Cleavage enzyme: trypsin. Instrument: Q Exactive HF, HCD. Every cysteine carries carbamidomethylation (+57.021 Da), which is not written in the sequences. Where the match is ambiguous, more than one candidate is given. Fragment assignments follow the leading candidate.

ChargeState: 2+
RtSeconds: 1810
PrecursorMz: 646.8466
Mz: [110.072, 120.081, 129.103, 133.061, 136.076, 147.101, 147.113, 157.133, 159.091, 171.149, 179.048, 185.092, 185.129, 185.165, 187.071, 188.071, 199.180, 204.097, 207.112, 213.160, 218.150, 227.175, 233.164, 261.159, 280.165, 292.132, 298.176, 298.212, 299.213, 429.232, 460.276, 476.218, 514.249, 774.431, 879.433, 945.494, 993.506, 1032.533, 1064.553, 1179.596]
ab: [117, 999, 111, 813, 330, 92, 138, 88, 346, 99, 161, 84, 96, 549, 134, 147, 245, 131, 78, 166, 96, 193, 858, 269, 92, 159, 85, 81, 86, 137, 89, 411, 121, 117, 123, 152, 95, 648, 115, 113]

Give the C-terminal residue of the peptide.
Residue: lysine (K).

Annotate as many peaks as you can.
  147.113 y1 +K
  218.150 y2 +A
  460.276 y4 +EL
  774.431 y7 +SNL
  945.494 y9 +GN
  1032.533 y10 +S
  1179.596 y11 +F
  261.159 b2 +IF
  129.103 y1-H2O
  233.164 a2
  120.081 imm. F

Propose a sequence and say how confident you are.
IFSGNSNLELAK, very high, 99%

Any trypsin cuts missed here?
There are none.

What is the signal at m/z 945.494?
m/z 945.494: y9, the last 9 residues (GNSNLELAK), charge 1+.

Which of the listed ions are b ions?
b2.